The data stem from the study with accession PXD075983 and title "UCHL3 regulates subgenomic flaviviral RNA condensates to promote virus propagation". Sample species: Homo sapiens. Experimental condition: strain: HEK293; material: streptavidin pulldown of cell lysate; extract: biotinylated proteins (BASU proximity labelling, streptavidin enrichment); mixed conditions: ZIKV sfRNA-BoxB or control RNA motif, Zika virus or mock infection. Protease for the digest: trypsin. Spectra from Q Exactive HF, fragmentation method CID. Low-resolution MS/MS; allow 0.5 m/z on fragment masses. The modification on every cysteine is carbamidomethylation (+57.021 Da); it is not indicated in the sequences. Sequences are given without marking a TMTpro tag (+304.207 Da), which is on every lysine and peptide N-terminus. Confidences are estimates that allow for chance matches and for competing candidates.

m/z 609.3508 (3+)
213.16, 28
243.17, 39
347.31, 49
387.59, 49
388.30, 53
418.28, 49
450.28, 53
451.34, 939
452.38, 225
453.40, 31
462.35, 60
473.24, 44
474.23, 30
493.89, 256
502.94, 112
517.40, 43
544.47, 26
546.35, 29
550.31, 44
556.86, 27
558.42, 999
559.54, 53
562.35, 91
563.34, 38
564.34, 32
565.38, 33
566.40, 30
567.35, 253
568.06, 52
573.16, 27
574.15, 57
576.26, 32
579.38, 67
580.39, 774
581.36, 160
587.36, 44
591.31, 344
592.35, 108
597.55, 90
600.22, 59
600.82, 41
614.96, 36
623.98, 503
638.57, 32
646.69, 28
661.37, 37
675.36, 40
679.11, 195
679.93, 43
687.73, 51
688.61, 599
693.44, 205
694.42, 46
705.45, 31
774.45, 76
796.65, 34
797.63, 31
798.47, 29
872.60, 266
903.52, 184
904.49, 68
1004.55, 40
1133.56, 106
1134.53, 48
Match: IQDLETELEK (confidence 99%)
Precursor error: -1.3 ppm; Cleavages seen: 9 of 9; Source protein: Hyaluronan mediated motility receptor (HMMR, O75330); Neutral mass: 1825.031 Da; Order taken from the database: none
Ions assigned: 451.34 y1, 580.39 y2, 693.44 y3, 462.35 y5++, 418.28 b1, 546.35 b2, 661.37 b3, 774.45 b4, 903.52 b5, 1004.55 b6, 502.94 b6++, 1133.56 b7, 567.35 b7++, 623.98 b8++, 688.61 b9++, 562.35 y2-H2O, 493.89 b6-H2O++, 558.42 b7-H2O++, 581.36 y2 isotope, 694.42 y3 isotope, 904.49 b5 isotope, 1134.53 b7 isotope